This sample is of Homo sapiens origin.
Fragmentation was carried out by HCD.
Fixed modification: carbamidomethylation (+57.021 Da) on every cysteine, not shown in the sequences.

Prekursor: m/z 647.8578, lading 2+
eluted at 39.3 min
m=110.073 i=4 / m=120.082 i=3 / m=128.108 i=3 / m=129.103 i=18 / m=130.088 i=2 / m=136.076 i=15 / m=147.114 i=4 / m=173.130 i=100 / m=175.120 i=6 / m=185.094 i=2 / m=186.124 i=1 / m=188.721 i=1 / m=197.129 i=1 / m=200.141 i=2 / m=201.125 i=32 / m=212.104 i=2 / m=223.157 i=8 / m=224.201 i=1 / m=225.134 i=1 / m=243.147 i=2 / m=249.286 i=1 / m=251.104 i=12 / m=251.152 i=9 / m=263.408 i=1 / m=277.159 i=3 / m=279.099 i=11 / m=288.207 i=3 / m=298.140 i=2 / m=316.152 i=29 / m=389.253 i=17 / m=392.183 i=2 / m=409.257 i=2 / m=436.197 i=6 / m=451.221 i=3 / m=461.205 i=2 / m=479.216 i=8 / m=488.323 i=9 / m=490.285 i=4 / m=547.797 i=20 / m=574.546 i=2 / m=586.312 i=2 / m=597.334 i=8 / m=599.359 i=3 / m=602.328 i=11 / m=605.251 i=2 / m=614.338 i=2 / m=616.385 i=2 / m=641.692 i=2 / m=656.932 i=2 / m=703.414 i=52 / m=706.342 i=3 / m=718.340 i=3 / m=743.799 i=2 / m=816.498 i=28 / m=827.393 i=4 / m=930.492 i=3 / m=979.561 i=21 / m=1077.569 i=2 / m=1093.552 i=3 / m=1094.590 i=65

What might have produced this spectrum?
TVDYLSQVGGKK (99%)

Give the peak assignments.
129.103 -> y1-H2O | 130.088 -> y1-NH3 | 136.076 -> imm Y | 147.114 -> y1 | 173.130 -> a2 | 186.124 -> internal-GK | 201.125 -> b2 | 243.147 -> internal-GGK | 251.104 -> internal-DY-CO | 277.159 -> internal-YL | 279.099 -> internal-DY | 298.140 -> b3-H2O | 316.152 -> b3 | 389.253 -> y4 | 392.183 -> internal-DYL | 451.221 -> a4 | 461.205 -> b4-H2O | 479.216 -> b4 | 488.323 -> y5 | 490.285 -> y9++ | 547.797 -> y10++ | 597.334 -> y11++ | 599.359 -> y6-NH3 | 616.385 -> y6 | 703.414 -> y7 | 816.498 -> y8 | 979.561 -> y9 | 1077.569 -> y10-NH3 | 1094.590 -> y10